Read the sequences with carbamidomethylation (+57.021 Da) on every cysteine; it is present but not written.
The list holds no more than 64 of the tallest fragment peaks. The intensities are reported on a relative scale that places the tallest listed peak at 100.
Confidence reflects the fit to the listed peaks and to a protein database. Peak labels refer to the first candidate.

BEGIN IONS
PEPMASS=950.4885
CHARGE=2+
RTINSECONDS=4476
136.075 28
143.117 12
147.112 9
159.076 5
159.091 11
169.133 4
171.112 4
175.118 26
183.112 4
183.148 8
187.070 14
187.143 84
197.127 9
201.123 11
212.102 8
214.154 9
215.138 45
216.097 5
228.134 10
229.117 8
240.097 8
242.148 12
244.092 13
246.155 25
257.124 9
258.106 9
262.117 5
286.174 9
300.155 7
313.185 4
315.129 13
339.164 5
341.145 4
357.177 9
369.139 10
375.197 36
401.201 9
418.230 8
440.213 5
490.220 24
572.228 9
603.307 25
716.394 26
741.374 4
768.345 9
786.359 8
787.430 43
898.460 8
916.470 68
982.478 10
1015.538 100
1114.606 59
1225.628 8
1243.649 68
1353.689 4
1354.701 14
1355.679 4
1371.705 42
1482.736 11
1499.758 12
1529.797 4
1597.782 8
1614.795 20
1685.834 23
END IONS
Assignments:
175.118  y1
246.155  y2
375.197  y3
490.220  y4
603.307  y5
716.394  y6
787.430  y7
916.470  y8
1015.538  y9
1114.606  y10
1243.649  y11
1371.705  y12
1499.758  y13
1614.795  y14
1685.834  y15
215.138  b2
286.174  b3
401.201  b4
786.359  b7
898.460  y8-H2O
1225.628  y11-H2O
1353.689  y12-H2O
1482.736  y13-NH3
741.374  y13-H2O^2
197.127  b2-H2O
768.345  b7-H2O
187.143  a2
159.076  AD-CO internal
187.070  AD internal
201.123  EV-CO internal
216.097  DQ-CO internal
229.117  EV internal
240.097  QE-H2O internal
244.092  DQ internal
257.124  QQ internal
258.106  QE internal
300.155  IAD internal
315.129  ADQ internal
339.164  QEV-H2O internal
357.177  QEV internal
Call: TIADQQEVVEALLDEAR - confident
Modifications: none
Formula: C80H134N22O31
Calculated mass: 1898.9585 Da
Mass error: +2.1 ppm
Protein match: Uncharacterized protein (PHATRDRAFT_47852, B7G550)
Position in protein: 231-247
Neutral mass: 1898.962 Da
Stretches of unproven order: T1-I2

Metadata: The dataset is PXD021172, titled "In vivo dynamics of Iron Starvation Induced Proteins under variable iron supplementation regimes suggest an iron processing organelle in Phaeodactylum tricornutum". Organism of origin: Phaeodactylum tricornutum. Experimental condition: material: cells. Digestion enzyme: trypsin. For these measurements the instrument was Q Exactive Plus.